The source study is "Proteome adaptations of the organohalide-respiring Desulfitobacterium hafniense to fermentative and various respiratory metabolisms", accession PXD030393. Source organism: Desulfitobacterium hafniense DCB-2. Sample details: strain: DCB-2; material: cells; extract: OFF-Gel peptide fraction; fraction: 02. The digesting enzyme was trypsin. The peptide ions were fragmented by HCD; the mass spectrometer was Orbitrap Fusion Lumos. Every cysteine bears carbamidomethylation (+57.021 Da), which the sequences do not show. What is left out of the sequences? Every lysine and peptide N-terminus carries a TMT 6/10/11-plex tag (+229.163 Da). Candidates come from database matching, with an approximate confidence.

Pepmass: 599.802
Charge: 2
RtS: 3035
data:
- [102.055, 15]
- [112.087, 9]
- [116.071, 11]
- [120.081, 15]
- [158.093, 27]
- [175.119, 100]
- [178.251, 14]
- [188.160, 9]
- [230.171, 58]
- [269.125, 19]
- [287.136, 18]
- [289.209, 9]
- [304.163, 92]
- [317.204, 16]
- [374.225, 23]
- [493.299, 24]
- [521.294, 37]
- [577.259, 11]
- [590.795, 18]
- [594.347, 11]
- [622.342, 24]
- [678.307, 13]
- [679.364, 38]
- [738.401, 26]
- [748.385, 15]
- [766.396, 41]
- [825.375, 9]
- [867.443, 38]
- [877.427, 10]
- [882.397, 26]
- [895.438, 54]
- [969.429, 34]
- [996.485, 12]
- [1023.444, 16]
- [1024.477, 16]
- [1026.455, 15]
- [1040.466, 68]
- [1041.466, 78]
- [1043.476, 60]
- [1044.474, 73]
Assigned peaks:
| m/z | ion |
|---|---|
| 175.119 | y1 |
| 304.163 | y2 |
| 577.259 | y5 |
| 678.307 | y6 |
| 825.375 | y7 |
| 882.397 | y8 |
| 317.204 | b1 |
| 374.225 | b2 |
| 521.294 | b3 |
| 622.342 | b4 |
| 679.364 | b5 |
| 766.396 | b6 |
| 895.438 | b7 |
| 1024.477 | b8 |
| 158.093 | y1-NH3 |
| 287.136 | y2-NH3 |
| 748.385 | b6-H2O |
| 877.427 | b7-H2O |
| 289.209 | a1 |
| 493.299 | a3 |
| 594.347 | a4 |
| 738.401 | a6 |
| 867.443 | a7 |
| 996.485 | a8 |
| 590.795 | p-H2O++ |
| 102.055 | Imm-E |
| 112.087 | Imm-R-NH3 |
| 120.081 | Imm-F |
| 230.171 | cleaved tag |
Putative IDs:
- SGFTGSEER (confident)
PTMs: only the fixed ones
Chemical formula: C47[13C]4H80N13[15N]O19
Monoisotopic mass: 1197.5829 Da
Matched intensity: 67%
Bond coverage: 8 of 8
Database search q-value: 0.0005
Source protein: DNA binding domain protein, excisionase family (Dhaf_4561, B8FWR4)
Protein's organism: Desulfitobacterium hafniense
Measured neutral mass: 1197.589 Da
Specificity: one end was not made by the enzyme